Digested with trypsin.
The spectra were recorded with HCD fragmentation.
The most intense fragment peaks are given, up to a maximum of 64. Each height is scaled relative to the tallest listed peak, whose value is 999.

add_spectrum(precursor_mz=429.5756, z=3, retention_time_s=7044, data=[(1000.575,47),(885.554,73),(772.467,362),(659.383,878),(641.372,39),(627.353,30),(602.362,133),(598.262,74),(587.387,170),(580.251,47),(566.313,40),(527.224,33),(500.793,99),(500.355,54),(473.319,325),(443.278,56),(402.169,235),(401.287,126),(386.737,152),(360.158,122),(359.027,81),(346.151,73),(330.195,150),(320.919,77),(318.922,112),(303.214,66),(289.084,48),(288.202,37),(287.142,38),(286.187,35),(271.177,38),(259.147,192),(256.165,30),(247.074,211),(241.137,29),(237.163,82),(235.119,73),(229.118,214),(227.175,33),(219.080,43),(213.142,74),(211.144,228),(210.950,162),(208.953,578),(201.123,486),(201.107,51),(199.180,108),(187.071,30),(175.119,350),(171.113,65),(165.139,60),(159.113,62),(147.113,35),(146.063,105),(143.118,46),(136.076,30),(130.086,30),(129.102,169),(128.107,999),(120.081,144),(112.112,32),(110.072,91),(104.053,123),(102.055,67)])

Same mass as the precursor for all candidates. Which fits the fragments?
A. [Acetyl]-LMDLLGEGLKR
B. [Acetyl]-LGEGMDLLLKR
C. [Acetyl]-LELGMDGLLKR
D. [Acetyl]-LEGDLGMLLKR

Option A. How many b and y ions match? 16 for A, 3 for B, 3 for C and 3 for D.

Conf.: 99%
Peaks accounted for:
- 102.055: imm E
- 104.053: imm M
- 128.107: a1
- 143.118: internal-LG-CO
- 171.113: internal-LG
- 175.119: y1
- 187.071: internal-GE
- 199.180: internal-LL-CO
- 201.123: internal-DL-CO
- 219.080: internal-MD-CO
- 227.175: internal-LL
- 229.118: internal-DL
- 237.163: y4 2+
- 247.074: internal-MD
- 259.147: a2
- 286.187: y2-NH3
- 287.142: b2
- 303.214: y2
- 330.195: y6 2+
- 360.158: internal-MDL
- 386.737: y7 2+
- 402.169: b3
- 443.278: y8 2+
- 473.319: y4
- 500.793: y9 2+
- 566.313: y10 2+
- 602.362: y5
- 641.372: y6-H2O
- 659.383: y6
- 772.467: y7
- 885.554: y8
- 1000.575: y9